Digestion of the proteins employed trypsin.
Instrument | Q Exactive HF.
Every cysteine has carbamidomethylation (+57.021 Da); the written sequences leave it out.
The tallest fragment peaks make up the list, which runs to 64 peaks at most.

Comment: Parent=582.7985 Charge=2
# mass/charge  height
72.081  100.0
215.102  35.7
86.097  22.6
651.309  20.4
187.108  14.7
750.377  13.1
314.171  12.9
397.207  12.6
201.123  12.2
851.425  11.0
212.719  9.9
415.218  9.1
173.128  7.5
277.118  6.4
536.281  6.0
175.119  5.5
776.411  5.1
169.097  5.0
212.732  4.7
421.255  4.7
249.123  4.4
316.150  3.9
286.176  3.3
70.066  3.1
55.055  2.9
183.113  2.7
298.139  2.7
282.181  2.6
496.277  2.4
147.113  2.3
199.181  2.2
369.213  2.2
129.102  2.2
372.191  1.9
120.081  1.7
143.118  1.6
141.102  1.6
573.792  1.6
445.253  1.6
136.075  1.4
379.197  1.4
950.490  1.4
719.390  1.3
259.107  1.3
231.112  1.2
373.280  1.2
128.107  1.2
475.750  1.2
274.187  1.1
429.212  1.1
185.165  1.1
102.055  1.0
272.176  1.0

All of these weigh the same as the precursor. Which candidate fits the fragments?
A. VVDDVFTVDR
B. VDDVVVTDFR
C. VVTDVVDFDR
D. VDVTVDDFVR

VDVTVDDFVR, listed as D. b and y ions matched: 3 for A, 4 for B, 4 for C and 12 for D.

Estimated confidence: 0.99
Peak identities: y1 (175.119), y2 (274.187), y3 (421.255), y4 (536.281), y5 (651.309), y6 (750.377), y7 (851.425), y8 (950.490), y8 2+ (475.750), b2 (215.102), b3 (314.171), b4 (415.218), b4-H2O (397.207), b5-H2O (496.277), a2 (187.108), a3 (286.176), parent-H2O 2+ (573.792), int(VT-CO) (173.128), int(VT-H2O) (183.113), int(VT) (201.123), int(DVT-H2O) (298.139), int(DVT) (316.150), immonium V (72.081), immonium F (120.081)